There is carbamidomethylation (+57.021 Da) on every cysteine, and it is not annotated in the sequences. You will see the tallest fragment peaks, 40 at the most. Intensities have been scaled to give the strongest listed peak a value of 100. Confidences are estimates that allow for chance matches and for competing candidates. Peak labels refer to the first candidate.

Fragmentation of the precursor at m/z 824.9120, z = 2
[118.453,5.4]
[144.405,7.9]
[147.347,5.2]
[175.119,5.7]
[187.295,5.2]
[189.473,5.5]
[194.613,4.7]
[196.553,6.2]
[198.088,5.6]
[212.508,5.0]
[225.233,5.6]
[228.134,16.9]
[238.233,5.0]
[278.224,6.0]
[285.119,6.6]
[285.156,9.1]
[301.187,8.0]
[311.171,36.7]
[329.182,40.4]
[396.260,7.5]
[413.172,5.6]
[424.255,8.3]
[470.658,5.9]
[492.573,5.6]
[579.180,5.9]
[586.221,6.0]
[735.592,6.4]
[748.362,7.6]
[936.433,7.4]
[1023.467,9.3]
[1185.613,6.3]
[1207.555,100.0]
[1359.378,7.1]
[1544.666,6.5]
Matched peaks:
ion	m/z
y1 +R	175.119
y8	748.362
y10 +ST	936.433
y11 +S	1023.467
y13 +PS	1207.555
b2 +LN	228.134
b3 +T	329.182
b3-H2O	311.171
b4-H2O	424.255
a3	301.187
Call: LNTLPSSSTSASGSPSR (0.90)
Elemental formula: C66H113N21O28 | Mass error: +1.9 ppm | Intensity explained: 62% | Bond coverage: 7 of 16 | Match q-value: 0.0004 | Precursor neutral mass: 1647.809 Da | Residues the ladder does not order: L1-N2, P5-S6, S8-T9, S10-S16

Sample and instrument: The sample analysed here came from Sparus aurata. Experimental condition: material: liver; trial: hypoxia; time: 48 h. Enzymatic digestion was performed using trypsin. The measurements were made on Q Exactive.